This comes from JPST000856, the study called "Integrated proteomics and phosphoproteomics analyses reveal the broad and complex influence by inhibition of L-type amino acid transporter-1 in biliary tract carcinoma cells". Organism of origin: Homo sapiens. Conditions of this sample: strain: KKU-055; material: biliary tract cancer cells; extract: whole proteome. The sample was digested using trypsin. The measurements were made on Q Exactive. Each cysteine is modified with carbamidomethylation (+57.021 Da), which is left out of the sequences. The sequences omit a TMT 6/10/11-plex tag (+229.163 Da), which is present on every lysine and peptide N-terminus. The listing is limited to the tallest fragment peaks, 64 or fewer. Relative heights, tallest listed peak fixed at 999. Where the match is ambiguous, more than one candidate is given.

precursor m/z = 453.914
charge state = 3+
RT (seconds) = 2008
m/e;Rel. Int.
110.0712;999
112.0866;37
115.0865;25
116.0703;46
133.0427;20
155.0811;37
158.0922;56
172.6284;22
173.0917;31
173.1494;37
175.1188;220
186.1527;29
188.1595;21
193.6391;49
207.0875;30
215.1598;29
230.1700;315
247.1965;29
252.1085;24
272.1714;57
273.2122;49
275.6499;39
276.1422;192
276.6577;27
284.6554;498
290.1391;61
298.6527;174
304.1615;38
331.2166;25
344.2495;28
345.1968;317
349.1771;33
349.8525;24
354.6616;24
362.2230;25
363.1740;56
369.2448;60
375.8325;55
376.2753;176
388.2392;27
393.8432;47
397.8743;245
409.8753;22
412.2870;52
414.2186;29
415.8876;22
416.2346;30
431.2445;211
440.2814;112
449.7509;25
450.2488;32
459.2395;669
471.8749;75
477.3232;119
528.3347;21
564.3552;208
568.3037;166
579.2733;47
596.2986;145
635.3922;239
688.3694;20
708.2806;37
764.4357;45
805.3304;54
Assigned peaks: Imm-H (110.0712); b2 (459.2395); b1 (345.1968); whole tag (230.1700); y4 (635.3922); a2 (431.2445); y3 (564.3552); y1 (376.2753); b3^2 (298.6527); a3 (568.3037); b3 (596.2986); y2 (477.3232); b3-NH3^2 (290.1391); b4^2 (363.1740); b3-NH3 (579.2733); y5 (764.4357); b4-NH3^2 (354.6616); int(NH) (252.1085)
Rank 1: DNHEASTK (0.99)
PTMs: only the fixed ones | Formula: C51[13C]8H96N14[15N]2O20 | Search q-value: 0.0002 | Observed mass: 1358.720 Da